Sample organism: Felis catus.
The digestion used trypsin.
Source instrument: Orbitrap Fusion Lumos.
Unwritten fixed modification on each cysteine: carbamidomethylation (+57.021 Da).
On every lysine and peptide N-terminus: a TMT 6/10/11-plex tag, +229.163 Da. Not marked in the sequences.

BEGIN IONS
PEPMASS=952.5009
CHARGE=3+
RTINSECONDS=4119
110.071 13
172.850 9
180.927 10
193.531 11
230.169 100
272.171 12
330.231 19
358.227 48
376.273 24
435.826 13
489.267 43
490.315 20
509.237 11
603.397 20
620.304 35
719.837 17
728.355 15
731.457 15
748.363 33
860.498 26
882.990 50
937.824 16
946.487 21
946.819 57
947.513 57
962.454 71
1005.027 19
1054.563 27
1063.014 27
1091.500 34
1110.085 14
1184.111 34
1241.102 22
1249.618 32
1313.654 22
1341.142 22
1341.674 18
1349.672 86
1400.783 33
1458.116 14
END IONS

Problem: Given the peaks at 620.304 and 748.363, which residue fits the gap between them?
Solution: The residue mass of glutamine (Q) is 128.059, which matches the gap of 128.059.

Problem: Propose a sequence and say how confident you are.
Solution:
  QMMQVDEHARPQTTLEQLNK (firm, 99%)

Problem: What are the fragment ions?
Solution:
230.17 cleaved tag
962.45 b6
947.51 y14++
946.82 parent-NH3+++
882.99 y13++
358.23 b1
489.27 b2
620.30 b3
1091.50 b7
1184.11 y18++
1400.78 y10
748.36 b4
1249.62 y19++
1063.01 b16++
1054.56 y16++
860.50 y5
376.27 y1
946.49 parent-H2O+++
603.40 y3
490.32 y2
330.23 a1
1005.03 y15++
719.84 b10-NH3++
728.36 b10++
731.46 y4
1110.09 y17-NH3++
110.07 imm(H)